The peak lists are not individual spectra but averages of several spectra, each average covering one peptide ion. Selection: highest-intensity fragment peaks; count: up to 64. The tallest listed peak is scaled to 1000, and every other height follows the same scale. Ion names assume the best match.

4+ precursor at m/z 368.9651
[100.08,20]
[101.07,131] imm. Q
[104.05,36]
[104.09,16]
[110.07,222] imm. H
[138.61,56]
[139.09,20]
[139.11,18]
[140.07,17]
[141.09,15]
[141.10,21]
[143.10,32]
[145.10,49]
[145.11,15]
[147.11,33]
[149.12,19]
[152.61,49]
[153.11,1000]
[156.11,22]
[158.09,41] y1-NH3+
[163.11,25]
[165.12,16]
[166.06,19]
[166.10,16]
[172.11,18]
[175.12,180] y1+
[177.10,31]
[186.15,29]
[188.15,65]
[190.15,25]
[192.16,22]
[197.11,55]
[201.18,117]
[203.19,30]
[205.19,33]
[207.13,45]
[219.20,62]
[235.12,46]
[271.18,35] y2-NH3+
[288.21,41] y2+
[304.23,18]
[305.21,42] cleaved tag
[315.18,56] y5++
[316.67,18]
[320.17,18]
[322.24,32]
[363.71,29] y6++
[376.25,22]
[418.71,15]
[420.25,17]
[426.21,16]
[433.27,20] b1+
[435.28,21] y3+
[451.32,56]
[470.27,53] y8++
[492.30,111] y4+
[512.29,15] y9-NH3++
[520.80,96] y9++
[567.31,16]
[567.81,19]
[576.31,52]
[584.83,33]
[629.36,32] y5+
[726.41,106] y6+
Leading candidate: [+304.2054]-QTGRPHGFLR
How sure: near certain, 99%
Next best: n/a
Share of listed intensity explained: 34%
Species: Escherichia coli

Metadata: Source organism: Escherichia coli. Frag. method: HCD.